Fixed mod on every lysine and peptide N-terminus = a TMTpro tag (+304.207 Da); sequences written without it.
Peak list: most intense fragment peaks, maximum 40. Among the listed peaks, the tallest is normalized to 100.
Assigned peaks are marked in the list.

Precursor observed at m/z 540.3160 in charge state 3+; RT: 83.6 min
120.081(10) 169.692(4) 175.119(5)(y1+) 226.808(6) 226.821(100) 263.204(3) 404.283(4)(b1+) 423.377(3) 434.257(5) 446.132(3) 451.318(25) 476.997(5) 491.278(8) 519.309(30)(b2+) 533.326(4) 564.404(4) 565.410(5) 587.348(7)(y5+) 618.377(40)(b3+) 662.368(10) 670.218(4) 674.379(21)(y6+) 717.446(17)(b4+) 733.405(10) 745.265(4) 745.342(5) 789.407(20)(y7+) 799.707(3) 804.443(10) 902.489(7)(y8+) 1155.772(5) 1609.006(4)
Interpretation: VDVVLDSGELLR
Confidence: confident
Elemental formula: C65[13C]7H124N16[15N]2O23
Calculated mass: 1617.9262 Da
Matched intensity: 38%
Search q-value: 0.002
Organism: Bdellovibrio bacteriovorus
Precursor neutral mass: 1617.926 Da
Residues the ladder does not order: G8-L11

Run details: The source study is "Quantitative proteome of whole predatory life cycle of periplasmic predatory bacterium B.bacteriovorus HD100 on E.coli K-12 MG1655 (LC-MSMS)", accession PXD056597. Biological source: Bdellovibrio bacteriovorus HD100. Peptides were generated by digestion with trypsin. Mass spectrometer used: Orbitrap Fusion Lumos.